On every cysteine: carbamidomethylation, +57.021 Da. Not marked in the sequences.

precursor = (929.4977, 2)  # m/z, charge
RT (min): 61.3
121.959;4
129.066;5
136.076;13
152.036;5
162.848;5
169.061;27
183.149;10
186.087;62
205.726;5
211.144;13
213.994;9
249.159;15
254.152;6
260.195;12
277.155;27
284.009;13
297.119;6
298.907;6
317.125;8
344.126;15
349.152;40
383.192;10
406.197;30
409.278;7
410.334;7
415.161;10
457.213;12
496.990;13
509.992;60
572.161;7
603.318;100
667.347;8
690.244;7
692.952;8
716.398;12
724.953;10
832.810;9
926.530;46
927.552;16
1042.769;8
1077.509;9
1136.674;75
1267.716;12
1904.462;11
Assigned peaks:
* 260.195 = y2
* 603.318 = y5
* 716.398 = y6
* 926.530 = y8
* 1136.674 = y10
* 1267.716 = y11
* 186.087 = b2
* 349.152 = b3
* 169.061 = b2-17
* 183.149 = internal-PL-28
* 211.144 = internal-PL
* 249.159 = internal-YL-28
* 277.155 = internal-YL
* 344.126 = internal-PMD
* 406.197 = internal-YLE
* 457.213 = internal-LPMD
* 667.347 = internal-PLLPMD
* 136.076 = immonium Y
Rank 1: GQYLEMPLPLLPMDLK
How sure: near certain, 99%
Alternatives: none
Mods: none
Chemical formula: C86H140N18O23S2
Monoisotopic mass: 1856.9780 Da
Mass error: +1.5 ppm
Measured neutral mass: 1856.981 Da
Order not fixed by the main ion series: G1-Q2, L4-E5, P7-L8, P9-L10, P12-D14, L15-K16

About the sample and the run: The sample was prepared from Homo sapiens. Digestion was done with trypsin. Acquired with HCD fragmentation.